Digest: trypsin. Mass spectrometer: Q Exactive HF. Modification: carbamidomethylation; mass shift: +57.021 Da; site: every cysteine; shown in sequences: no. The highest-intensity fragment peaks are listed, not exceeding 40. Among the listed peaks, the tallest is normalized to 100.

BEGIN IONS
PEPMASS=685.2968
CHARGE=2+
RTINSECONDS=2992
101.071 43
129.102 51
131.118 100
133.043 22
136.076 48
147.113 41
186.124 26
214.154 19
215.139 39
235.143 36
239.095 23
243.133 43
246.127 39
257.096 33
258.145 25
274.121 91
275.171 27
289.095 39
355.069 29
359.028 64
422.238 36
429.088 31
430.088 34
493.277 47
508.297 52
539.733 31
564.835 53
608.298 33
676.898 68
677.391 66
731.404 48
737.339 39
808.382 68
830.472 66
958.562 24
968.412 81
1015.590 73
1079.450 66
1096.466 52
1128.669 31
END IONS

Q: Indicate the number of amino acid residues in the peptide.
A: Residue count: 11.

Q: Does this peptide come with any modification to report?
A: No, none to report.

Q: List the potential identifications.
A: {"LCQCAEDAFQK": "almost certain, 99%"}

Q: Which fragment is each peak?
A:
147.113 y1
275.171 y2
422.238 y3
493.277 y4
608.298 y5
737.339 y6
808.382 y7
968.412 y8
1096.466 y9
274.121 b2
129.102 y1-H2O
258.145 y2-NH3
1079.450 y9-NH3
539.733 y9-H2O²⁺
246.127 a2
101.071 imm. Q
133.043 imm. C(cam)

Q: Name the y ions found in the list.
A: y1, y2, y3, y4, y5, y6, y7, y8 and y9.

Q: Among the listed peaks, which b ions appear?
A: b2.

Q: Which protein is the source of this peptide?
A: Methionine aminopeptidase (map, A0ABN3Z8L6), residues 122 to 132.

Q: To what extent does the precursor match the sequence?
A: m/z (calc) = 685.2974; error = -0.9 ppm.